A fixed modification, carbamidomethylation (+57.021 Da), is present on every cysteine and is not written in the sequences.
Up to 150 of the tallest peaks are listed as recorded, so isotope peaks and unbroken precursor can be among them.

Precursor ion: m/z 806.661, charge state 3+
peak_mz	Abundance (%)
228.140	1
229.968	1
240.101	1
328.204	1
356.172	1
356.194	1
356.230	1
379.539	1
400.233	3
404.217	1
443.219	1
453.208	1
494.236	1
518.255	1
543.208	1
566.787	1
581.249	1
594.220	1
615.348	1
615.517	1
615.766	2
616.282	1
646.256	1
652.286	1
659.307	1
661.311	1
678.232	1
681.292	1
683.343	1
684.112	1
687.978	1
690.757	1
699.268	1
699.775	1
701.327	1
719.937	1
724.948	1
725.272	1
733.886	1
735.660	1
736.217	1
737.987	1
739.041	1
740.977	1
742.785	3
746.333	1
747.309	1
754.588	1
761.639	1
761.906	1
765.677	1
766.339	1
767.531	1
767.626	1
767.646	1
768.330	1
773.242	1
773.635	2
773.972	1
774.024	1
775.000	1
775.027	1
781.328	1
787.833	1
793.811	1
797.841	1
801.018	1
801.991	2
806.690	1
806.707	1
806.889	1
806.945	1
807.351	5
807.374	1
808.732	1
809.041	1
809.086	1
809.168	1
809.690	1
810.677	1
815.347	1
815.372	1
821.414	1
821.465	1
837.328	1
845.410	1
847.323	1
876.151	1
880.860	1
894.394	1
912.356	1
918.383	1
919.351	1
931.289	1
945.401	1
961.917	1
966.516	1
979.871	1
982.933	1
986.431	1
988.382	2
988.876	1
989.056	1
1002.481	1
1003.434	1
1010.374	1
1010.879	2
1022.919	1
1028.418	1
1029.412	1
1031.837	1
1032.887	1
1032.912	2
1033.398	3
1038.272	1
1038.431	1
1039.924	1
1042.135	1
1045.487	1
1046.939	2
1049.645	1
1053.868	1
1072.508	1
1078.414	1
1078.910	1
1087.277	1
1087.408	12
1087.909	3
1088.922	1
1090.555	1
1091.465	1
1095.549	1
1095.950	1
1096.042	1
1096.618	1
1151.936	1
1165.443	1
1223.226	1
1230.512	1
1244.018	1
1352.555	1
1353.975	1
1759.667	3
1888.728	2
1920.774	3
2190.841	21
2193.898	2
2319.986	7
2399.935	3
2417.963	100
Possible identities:
#1 VQQSSESSTSS(ph)PSQHEAT(ph)PGAR (confidence 65%)
#2 VQQSSESSTS(ph)SPSQHEAT(ph)PGAR (confidence 20%)
The peaks do not settle the modification site.
Neutral mass: 2416.961 Da
Interpreted peaks under the best match: 400.233 y4, 581.249 y5, 652.286 y6, 781.328 y7, 918.383 y8, 615.766 y11 2+, 699.268 y12 2+, 742.785 y13 2+, 1759.667 y16, 1888.728 y17, 988.382 y18 2+, 2190.841 y20, 773.635 y21 3+, 356.194 b3, 659.307 b6, 746.333 b7, 683.343 y7-H3PO4, 1029.412 y9-NH3, 518.255 y10-H3PO4 2+, 566.787 y11-H3PO4 2+, 690.757 y12-NH3 2+, 787.833 y15-H3PO4 2+, 979.871 y18-NH3 2+, 1046.939 y20-H3PO4 2+, 1087.408 y20-NH3 2+, 815.347 b8-H2O, 1003.434 b10-H2O, 1920.774 b18-H3PO4, 1078.414 b20-NH3 2+, 328.204 a3, 2417.963 parent, 699.775 y12 2+ iso1, 773.972 y21 3+ iso1, 988.876 y18 2+ iso1, 1078.910 b20-NH3 2+ iso1, 1087.909 y20-NH3 2+ iso1

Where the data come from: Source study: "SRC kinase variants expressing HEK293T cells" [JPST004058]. The biological material was derived from Homo sapiens. Recorded for this sample: strain: HEK293T; material: cell lysate; extract: TiO2 phosphopeptide enrichment; genotype: GFP only (control). The digesting enzyme was trypsin.